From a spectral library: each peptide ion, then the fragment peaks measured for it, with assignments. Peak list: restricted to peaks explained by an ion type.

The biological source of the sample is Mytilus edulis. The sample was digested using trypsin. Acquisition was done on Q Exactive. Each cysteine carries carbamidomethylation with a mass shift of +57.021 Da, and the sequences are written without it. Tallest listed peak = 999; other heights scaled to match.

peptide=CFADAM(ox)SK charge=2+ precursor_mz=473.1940
280.111|999 = a2
133.043|427 = a1
129.102|422 = y1-H2O
574.281|383 = y6-CH4SO
84.081|359 = immonium K-NH3
638.281|356 = y6
120.081|327 = immonium F
234.144|239 = y2
147.113|230 = y1
567.244|189 = y5
452.217|175 = y4
130.086|174 = y1-NH3
388.218|167 = y4-CH4SO
503.246|149 = y5-CH4SO
721.353|104 = y7-CH4SO
308.106|103 = b2
258.109|102 = int. ADA
381.180|92 = y3
317.181|82 = y3-CH4SO
216.133|70 = y2-H2O
785.342|67 = y7
379.142|65 = b3
405.142|42 = int. ADAM(ox)
88.039|33 = immonium D
Match probability: 99%